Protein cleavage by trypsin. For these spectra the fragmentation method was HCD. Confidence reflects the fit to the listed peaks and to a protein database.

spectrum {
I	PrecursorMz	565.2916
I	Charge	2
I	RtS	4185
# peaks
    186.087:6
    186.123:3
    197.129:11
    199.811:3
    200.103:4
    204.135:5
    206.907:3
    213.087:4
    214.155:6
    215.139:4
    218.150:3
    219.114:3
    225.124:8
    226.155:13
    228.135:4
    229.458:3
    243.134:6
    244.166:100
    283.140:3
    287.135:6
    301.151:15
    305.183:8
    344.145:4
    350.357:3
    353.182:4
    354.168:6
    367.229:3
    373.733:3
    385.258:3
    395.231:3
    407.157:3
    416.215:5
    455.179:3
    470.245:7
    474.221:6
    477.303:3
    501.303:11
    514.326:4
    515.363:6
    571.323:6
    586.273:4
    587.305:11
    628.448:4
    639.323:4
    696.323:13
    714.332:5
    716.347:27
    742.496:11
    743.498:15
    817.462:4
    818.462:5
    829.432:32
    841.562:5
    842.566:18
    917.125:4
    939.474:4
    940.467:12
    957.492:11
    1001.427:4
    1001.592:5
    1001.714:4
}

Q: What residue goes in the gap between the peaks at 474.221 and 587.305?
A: The observed gap, 113.084, agrees with the residue mass of leucine or isoleucine (L/I), 113.084.

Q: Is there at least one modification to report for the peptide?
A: No reportable modification.

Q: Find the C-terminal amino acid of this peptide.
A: K (lysine).

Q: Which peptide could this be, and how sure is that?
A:
  TAQLELDDPK: very high

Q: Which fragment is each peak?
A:
mz,ion
244.166,y2
829.432,y7
716.347,y6
301.151,b3
226.155,y2-H2O
940.467,y8-NH3
957.492,y8
587.305,y5
225.124,internal LE-H2O
470.245,y8-H2O²⁺
474.221,y4
243.134,internal LE
200.103,internal AQ
344.145,internal LDD
215.139,internal LE-CO
939.474,y8-H2O
213.087,internal DP
283.140,b3-H2O

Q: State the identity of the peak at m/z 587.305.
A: What appears at m/z 587.305 is y5, namely the last 5 residues (LDDPK), charge 1+.

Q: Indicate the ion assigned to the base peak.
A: m/z 244.166 is due to y2, that is, the last 2 residues (PK), charge 1+.

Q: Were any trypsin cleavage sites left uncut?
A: Missed cleavages: none.